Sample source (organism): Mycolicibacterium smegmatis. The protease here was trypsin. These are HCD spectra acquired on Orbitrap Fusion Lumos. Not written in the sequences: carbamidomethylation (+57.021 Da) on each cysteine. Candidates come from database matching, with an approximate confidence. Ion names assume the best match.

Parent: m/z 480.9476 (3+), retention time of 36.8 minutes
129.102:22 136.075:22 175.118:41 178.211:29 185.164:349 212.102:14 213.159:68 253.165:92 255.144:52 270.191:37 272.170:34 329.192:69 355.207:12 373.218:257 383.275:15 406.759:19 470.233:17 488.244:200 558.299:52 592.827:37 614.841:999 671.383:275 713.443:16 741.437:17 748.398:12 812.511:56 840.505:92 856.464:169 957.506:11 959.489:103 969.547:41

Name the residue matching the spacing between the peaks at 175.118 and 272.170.
Observed 97.052, residue mass 97.053, matched to proline (P).

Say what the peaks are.
175.118 [y1]; 185.164 [a2]; 212.102 [int(PN)]; 213.159 [b2]; 255.144 [y2-NH3]; 270.191 [int(LR)]; 272.170 [y2]; 355.207 [y3-H2O]; 373.218 [y3]; 383.275 [int(ILR)]; 470.233 [y4-H2O]; 488.244 [y4]; 558.299 [y9(2+)]; 614.841 [y10(2+)]; 671.383 [y11(2+)]; 748.398 [y6]; 812.511 [a7]; 840.505 [b7]; 959.489 [y8]

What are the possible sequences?
VILRPNFIDTPR, probability 99%

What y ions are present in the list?
y1, y2, y3, y4, y6, y8, y9, y10 and y11.

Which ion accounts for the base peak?
It is y10(2+) at m/z 614.841: the last 10 residues (LRPNFIDTPR), charge 2+.

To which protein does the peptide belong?
ESX-1 secretion system protein EccE1 (eccE1, A0QNL0), residues 430 to 441.